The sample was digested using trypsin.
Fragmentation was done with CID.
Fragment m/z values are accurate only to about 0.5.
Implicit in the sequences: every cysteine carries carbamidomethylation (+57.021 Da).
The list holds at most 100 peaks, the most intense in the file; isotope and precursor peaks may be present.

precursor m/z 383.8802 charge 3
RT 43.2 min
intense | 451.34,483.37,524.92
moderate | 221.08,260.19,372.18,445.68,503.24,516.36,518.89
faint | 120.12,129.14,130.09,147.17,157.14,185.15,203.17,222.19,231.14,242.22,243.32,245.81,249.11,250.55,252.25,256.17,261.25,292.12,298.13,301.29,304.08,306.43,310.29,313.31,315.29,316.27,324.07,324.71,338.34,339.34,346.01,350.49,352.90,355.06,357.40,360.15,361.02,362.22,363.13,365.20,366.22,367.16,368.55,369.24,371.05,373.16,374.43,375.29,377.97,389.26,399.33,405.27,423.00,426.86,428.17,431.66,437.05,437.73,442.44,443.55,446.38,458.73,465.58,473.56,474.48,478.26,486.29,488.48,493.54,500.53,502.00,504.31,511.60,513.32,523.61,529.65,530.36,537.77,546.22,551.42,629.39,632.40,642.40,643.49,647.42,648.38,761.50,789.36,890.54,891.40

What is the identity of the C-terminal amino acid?
K = lysine.

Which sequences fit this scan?
1. TFRLENELK, probability 99%

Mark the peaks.
y(2) +LK (260.19), y(4) +NE (503.24), y(7)(2+) +RLE (451.34), y(8)(2+) +F (524.92), b(2) +TF (249.11), b(3)(2+) +R (203.17), b(5)(2+) +LE (324.07), b(7)(2+) +NE (445.68), a(2) (221.08), y(3)-NH3 or b(6)-H2O(2+) (372.18), y(4) iso1 (504.31)

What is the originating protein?
Uncharacterized protein (NWMN_1728, A0A0H3KHA5), residues 120 to 128.

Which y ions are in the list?
y2, y4, y7 and y8.

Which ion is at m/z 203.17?
At m/z 203.17 the ion is b(3)(2+), which denotes the first 3 residues (TFR), charge 2+.